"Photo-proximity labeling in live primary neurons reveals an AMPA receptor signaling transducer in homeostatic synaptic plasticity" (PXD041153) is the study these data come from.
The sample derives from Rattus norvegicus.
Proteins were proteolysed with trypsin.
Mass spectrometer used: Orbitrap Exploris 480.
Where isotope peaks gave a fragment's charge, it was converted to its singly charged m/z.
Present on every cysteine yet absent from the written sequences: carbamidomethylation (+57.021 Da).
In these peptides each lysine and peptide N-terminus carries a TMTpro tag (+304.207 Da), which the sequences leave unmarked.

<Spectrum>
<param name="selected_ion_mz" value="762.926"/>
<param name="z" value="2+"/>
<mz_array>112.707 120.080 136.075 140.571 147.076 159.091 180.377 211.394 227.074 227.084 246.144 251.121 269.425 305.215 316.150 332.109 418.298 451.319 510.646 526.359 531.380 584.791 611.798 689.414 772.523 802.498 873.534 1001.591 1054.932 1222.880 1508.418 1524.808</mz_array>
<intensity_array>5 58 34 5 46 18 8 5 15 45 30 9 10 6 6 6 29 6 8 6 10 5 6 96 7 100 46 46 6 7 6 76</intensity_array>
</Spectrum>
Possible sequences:
1. IVGDLAQFMVQ (confidence 0.99)
PTMs: only the fixed ones | Elemental formula: C63[13C]7H114N14[15N]2O19S | Matched intensity: 60% | Peptide ends: one end was not made by the enzyme
Labelled peaks: y1 +Q (147.076), y2 +V (246.144), b1 +I (418.298), b4 +VGD (689.414), b5 +L (802.498), b6 +A (873.534), b7 +Q (1001.591), imm. F (120.080), cleaved tag (305.215)